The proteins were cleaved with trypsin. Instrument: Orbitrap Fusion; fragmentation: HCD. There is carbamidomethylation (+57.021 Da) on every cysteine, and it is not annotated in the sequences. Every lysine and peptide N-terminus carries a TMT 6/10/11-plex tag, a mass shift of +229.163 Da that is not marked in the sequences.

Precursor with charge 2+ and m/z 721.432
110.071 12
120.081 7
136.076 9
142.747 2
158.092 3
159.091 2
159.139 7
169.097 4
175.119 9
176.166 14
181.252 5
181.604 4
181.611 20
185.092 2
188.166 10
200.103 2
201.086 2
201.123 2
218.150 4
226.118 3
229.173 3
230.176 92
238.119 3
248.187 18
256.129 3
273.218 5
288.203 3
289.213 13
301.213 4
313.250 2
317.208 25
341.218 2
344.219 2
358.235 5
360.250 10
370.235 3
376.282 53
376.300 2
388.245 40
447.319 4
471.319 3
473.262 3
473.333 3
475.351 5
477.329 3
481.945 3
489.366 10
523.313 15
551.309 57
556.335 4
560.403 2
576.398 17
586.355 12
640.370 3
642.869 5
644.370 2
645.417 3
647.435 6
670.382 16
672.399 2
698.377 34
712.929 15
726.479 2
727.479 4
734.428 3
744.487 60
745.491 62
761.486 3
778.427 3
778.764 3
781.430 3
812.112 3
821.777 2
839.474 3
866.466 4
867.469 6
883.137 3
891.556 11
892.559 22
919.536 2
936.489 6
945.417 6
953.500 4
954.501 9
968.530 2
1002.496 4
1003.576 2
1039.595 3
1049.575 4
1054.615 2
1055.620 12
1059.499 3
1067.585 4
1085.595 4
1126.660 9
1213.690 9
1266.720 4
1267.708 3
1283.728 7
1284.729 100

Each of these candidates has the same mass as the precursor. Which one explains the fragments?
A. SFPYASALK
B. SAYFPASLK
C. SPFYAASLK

B. The b and y ion matches total 6 for A, 13 for B and 7 for C.

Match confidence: near certain
Identified fragments: {"y1": 376.282, "y2": 489.366, "y3": 576.398, "y4": 647.435, "y5": 744.487, "y6": 891.556, "y7": 1054.615, "b1": 317.208, "b2": 388.245, "b3": 551.309, "b4": 698.377, "b6": 866.466, "b7": 953.500, "y5-18": 726.479, "b2-18": 370.235, "a1": 289.213, "a2": 360.250, "a3": 523.313, "a4": 670.382, "parent-17^2": 712.929, "imm. F": 120.081, "imm. Y": 136.076}